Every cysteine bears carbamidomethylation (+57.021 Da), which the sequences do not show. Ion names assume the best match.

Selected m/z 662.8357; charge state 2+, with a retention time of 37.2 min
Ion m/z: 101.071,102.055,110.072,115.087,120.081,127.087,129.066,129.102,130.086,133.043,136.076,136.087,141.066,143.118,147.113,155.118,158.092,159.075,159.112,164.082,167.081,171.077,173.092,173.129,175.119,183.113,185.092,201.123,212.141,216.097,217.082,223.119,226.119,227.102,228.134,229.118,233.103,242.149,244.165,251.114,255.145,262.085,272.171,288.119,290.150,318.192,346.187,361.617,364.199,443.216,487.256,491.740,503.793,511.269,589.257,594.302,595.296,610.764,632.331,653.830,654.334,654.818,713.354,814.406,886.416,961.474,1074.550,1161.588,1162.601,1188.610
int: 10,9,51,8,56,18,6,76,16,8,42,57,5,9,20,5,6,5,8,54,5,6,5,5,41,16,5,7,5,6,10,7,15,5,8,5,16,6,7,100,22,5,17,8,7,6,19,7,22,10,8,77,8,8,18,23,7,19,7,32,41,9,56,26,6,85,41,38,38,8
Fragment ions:
175.12	y(1)
272.17	y(2)
713.35	y(6)
814.41	y(7)
961.47	y(8)
1074.55	y(9)
1161.59	y(10)
164.08	b(1)
251.11	b(2)
364.20	b(3)
511.27	b(4)
158.09	y(1)-NH3
255.15	y(2)-NH3
233.10	b(2)-H2O
346.19	b(3)-H2O
594.30	b(5)-H2O
136.09	a(1)
223.12	a(2)
653.83	precursor-H2O++
173.13	internal SI-CO
183.11	internal SI-H2O
201.12	internal SI
216.10	internal TN
227.10	internal PE
102.06	imm. E
110.07	imm. H
120.08	imm. F
654.33	precursor-H2O++ isotope
Candidate sequences: {"[Delta:H(2)C(2)]-HSIFTPETNPR": "fairly high, 85%", "anything else": "very low, 15%"}
Modifications: an acetaldehyde adduct on the N-terminus | Share of listed intensity explained: 61% | Bonds covered: 7 of 10 | Source protein: Plasminogen (PLG, P00747) | Location: 513-523 | Organism: Homo sapiens | Residues the ladder does not order: P6-N9

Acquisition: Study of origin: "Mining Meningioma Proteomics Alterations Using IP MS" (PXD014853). Organism(s): Homo sapiens. Proteolysis was carried out with trypsin. For these measurements the instrument was Q Exactive and fragmentation was done by HCD.